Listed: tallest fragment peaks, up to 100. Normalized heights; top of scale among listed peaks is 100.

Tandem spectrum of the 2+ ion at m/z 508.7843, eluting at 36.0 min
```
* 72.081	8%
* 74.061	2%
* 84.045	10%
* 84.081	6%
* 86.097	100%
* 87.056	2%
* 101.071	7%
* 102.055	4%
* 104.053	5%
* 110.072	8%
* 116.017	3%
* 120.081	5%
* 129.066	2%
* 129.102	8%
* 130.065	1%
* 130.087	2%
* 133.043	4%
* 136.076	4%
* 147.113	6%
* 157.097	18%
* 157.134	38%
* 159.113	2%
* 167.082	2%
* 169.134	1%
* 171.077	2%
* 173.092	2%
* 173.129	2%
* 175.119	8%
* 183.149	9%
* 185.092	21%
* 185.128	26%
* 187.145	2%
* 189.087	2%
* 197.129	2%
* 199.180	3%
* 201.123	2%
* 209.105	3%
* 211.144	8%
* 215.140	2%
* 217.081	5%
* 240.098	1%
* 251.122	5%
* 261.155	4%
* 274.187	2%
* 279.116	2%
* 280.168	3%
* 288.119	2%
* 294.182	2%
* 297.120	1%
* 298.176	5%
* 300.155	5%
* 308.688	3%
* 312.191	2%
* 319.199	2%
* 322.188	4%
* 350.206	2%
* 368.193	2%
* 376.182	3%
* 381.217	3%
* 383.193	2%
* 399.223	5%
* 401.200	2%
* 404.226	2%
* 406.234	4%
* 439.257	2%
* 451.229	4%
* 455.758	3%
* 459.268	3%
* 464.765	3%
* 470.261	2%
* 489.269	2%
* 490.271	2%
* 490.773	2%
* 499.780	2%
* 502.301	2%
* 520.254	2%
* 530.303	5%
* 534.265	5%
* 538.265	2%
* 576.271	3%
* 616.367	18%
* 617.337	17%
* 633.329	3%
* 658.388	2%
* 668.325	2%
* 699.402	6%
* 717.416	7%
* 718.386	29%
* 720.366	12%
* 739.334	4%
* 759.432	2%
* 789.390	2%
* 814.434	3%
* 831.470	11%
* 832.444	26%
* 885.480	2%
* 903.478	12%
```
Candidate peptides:
  LADTPLSTAK [0.99]
Mass error: -0.9 ppm | Intensity explained: 54% | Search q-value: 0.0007 | Residues whose order the peaks leave open: P5-L6, T8-A9
Matched peaks: imm. L/I = 86.097, a2 = 157.134, b2 = 185.128, y8 = 832.444, y6 = 616.367, y9 = 903.478, internal-PL-CO = 183.149, y1-H2O = 129.102, internal-PL = 211.144, y7 = 717.416, y1 = 147.113, imm. K-NH3 = 84.081, y7-H2O = 699.402, internal-PLS = 298.176, b3 = 300.155, internal-DT = 217.081, internal-TPLS = 399.223, y4 = 406.234, y8-H2O = 814.434, internal-PLS-H2O = 280.168, y6^2 = 308.688, y2-NH3 = 201.123, imm. T = 74.061, y3 = 319.199, y1-NH3 = 130.087, parent-H2O^2 = 499.780, internal-PLSTA = 470.261, internal-TPL = 312.191, b4-H2O = 383.193, y7-H2O^2 = 350.206, internal-TA = 173.092, internal-TPL-H2O = 294.182, b4 = 401.200, internal-ADT = 288.119, y9-H2O = 885.480, internal-ST-H2O = 171.077, internal-ST = 189.087

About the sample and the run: Sample origin: Methylocystis hydrogenophila. Experimental condition: strain: SC2; material: cells. Peptides were produced with trypsin as the protease. Instrument for these spectra: Q Exactive.